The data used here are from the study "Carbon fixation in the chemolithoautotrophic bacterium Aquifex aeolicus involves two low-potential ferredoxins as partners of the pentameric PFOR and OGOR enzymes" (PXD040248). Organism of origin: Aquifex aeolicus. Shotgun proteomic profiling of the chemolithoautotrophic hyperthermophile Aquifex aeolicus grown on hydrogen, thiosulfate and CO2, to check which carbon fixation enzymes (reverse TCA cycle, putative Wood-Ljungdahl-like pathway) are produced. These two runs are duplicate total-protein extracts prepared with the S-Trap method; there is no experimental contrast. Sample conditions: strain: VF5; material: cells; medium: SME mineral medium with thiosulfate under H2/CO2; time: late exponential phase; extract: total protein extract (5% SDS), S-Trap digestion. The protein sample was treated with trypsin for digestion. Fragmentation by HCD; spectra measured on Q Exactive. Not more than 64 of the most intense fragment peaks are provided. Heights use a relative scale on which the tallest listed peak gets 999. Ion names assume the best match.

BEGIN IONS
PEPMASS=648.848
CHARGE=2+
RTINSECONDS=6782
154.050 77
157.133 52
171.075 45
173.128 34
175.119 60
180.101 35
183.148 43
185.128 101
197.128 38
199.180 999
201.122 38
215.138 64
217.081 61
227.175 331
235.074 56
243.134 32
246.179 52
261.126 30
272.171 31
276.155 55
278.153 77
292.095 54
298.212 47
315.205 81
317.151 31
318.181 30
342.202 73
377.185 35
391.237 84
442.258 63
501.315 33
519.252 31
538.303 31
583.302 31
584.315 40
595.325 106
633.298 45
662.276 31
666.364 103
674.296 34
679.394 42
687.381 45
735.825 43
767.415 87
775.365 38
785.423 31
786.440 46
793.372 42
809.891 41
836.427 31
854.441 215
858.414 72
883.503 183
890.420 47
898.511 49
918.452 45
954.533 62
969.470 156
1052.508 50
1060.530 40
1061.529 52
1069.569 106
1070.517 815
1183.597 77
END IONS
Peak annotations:
- a2, 199.180
- y10, 1070.517
- b2, 227.175
- y8, 854.441
- y9, 969.470
- y5, 595.325
- y6, 666.364
- y7, 767.415
- y3, 391.237
- y2, 278.153
- y11, 1183.597
- internal-IT, 215.138
- internal-TD, 217.081
- y10-H2O, 1052.508
- internal-IT-H2O, 197.128
- y4, 538.303
- y8-H2O, 836.427
- y11-H2O++, 583.302
- y2-NH3, 261.126
- internal-GFL, 318.181
Ranking:
1. IITDSTAGFLMK [very high]
Mods: none | Chemical formula: C58H97N13O18S | Bonds covered: 10 of 11 | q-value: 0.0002 | Protein: Methylthioribose-1-phosphate isomerase (mtnA, O67879) | Protein positions: 327-338 | Organism: Aquifex aeolicus | Residues the ladder does not order: M11-K12